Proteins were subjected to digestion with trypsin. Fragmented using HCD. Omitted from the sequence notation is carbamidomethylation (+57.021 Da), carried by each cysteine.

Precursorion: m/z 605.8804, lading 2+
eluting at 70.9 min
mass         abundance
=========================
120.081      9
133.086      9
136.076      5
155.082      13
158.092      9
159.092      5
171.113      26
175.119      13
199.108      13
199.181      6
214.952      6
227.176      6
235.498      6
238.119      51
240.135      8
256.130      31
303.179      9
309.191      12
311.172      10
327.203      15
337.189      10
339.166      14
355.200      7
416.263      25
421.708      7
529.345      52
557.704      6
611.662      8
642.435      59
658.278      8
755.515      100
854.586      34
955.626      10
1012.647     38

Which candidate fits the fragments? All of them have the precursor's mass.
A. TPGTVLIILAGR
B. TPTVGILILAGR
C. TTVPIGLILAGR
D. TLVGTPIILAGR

A, sequence TPGTVLIILAGR.

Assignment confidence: almost certain
What each peak is:
m/z 175.119: y1
m/z 303.179: y3
m/z 416.263: y4
m/z 529.345: y5
m/z 642.435: y6
m/z 755.515: y7
m/z 854.586: y8
m/z 955.626: y9
m/z 1012.647: y10
m/z 199.108: b2
m/z 256.130: b3
m/z 158.092: y1-NH3
m/z 238.119: b3-H2O
m/z 339.166: b4-H2O
m/z 171.113: a2
m/z 155.082: int PG
m/z 199.181: int LI-CO
m/z 227.176: int LI
m/z 355.200: int PGTV